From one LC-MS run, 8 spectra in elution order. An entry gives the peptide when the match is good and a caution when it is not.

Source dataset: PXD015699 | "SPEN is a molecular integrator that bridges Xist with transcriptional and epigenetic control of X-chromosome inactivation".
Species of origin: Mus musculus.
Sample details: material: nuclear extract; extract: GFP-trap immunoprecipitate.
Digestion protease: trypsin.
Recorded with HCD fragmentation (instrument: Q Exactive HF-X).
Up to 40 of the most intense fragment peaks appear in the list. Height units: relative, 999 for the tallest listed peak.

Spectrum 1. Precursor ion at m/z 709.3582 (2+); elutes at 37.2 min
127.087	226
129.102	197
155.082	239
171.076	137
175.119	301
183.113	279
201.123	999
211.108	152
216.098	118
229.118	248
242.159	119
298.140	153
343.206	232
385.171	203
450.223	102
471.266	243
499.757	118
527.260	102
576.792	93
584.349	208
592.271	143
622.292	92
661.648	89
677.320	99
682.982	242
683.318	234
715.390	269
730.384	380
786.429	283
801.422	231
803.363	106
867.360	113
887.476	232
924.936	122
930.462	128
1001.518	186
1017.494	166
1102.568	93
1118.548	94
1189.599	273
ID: EVSTNTAMIQTSK(+8.01)
Probability: 0.99
Runners-up: n/a
Modified residues: a heavy SILAC label on K13 | Chemical formula: C51[13C]6H100N14[15N]2O23S | Cleavages seen: 10 of 12
Fragment ions:
201.123	a2+
211.108	b2-H2O+
216.098	int(TN)
229.118	b2+
242.159	y2+
298.140	b3-H2O+
343.206	y3+
471.266	y4+
584.349	y5+
715.390	y6+
786.429	y7+
887.476	y8+
1001.518	y9+
1102.568	y10+
1189.599	y11+

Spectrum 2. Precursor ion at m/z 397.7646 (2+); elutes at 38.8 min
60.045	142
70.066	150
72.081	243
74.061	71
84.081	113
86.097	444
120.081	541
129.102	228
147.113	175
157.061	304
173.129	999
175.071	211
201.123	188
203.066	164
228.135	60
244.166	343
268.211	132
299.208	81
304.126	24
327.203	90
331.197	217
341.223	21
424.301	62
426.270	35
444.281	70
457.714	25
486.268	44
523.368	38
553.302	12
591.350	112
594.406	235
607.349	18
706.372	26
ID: none found

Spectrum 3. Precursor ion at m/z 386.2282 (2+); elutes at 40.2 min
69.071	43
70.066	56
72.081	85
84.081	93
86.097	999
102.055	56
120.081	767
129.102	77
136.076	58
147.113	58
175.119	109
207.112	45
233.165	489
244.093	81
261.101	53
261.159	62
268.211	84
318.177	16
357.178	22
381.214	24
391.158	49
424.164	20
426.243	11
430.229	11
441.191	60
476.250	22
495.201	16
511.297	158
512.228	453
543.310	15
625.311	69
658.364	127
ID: IFGGEIK(+8.01)
Probability: 0.55
Runners-up: other - 0.45
Fragment ions:
86.097	imm(L/I)
102.055	imm(E)
120.081	imm(F)
233.165	a2+
244.093	int(GGE)
261.159	b2+
268.211	y2+
357.178	int(GGEI)
391.158	int(FGGE)
511.297	y5+
658.364	y6+

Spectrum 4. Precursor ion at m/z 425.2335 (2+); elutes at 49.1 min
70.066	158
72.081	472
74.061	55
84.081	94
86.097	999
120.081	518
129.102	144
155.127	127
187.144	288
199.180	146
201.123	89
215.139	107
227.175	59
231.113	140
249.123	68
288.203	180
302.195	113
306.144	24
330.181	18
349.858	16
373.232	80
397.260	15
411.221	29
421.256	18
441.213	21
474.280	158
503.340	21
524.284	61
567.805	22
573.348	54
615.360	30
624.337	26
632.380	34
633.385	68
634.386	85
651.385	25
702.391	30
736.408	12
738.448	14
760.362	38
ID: EFVTAFK(+8.01)
Probability: 0.85
Runners-up: other - 0.15
Modified residues: a heavy SILAC label on K7 | Chemical formula: C35[13C]6H60N6[15N]2O11 | Cleavages seen: 5 of 6 | Source protein: Protein disulfide-isomerase A4 (Pdia4, P08003)
Fragment ions:
72.081	imm(V)
74.061	imm(T)
120.081	imm(F)
155.127	y1+
249.123	a2+
302.195	y2+
373.232	y3+
474.280	y4+
573.348	y5+

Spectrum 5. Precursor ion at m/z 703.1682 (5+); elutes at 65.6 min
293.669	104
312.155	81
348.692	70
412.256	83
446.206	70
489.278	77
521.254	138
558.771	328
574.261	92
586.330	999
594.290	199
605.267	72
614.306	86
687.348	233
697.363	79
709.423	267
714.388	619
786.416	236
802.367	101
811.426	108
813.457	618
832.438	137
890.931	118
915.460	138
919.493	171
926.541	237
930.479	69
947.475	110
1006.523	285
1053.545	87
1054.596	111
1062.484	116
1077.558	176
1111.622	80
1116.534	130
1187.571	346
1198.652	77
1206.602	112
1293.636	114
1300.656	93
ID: no confident match

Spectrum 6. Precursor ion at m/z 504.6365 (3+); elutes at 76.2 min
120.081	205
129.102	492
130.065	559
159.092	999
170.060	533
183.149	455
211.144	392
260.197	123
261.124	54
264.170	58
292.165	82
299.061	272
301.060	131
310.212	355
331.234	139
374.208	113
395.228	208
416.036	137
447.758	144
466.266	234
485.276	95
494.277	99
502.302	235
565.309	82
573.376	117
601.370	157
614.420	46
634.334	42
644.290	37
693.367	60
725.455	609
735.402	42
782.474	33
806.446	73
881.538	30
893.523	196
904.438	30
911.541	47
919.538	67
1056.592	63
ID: KYPIVWQ(-17.03)GLLALK
Probability: 0.75
Runners-up: other - 0.25
Fragment ions:
129.102	y1-H2O+
159.092	imm(W)
260.197	y2+
264.170	a2+
292.165	b2+
310.212	int(PIV)
331.234	y3+
374.208	int(YPI)
395.228	int(Q(-17.03)GLL)
447.758	y8-NH3++
485.276	b4-NH3+
502.302	b4+
573.376	a5+
601.370	b5+
614.420	y6+
725.455	y7+
911.541	y8+

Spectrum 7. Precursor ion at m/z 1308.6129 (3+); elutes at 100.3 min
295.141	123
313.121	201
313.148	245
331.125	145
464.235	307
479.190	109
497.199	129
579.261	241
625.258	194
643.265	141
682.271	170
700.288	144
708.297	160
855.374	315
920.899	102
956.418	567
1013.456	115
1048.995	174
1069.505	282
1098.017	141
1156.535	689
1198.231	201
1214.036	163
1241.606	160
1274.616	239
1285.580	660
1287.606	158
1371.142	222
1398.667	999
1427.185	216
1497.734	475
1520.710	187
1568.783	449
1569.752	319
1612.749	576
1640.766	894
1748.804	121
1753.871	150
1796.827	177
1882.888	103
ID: ESNPSQGPSWLEENSRDQELAAVLESLTFEDTSEK isolated at M+1
Probability: 0.85
Runners-up: other - 0.15
Modified residues: none | Chemical formula: C166H256N44O66 | Cleavages seen: 16 of 34 | Source protein: Zinc finger and SCAN domain-containing protein 10 (Zscan10, Q3URR7)
Fragment ions:
295.141	int(PSQ-H2O)
313.148	int(PSQ)
331.125	b3+
464.235	y4+
497.199	b5-H2O+
579.261	y5+
625.258	b6-H2O+
643.265	b6+
682.271	b7-H2O+
700.288	b7+
708.297	y6+
855.374	y7+
956.418	y8+
1069.505	y9+
1156.535	y10+
1198.231	y32+++
1241.606	y22++
1285.580	y11+
1398.667	y12+
1427.185	y25++
1497.734	y13+
1568.783	y14+
1640.766	y29++

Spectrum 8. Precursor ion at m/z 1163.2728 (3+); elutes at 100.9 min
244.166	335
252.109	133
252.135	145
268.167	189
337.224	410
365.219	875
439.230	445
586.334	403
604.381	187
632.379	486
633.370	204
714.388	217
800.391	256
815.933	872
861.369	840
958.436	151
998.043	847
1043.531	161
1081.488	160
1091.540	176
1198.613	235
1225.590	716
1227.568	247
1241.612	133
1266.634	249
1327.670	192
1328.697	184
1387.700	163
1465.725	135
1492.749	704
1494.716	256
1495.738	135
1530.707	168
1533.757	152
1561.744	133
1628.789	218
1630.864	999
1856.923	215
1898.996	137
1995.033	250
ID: HNPYMAFPPAVPGLPPGLPPAVSFGSLQGAFQPK isolated at M+1
Probability: 0.60
Runners-up: other - 0.40
Fragment ions:
244.166	y2+
252.109	b2+
252.135	int(PPG)
268.167	int(PAV)
365.219	int(PPAV)
815.933	y16++
861.369	b7+
958.436	b8+
998.043	y20++
1225.590	b11+
1266.634	y12+
1492.749	b14+
1630.864	y16+
1856.923	b18+
1995.033	y20+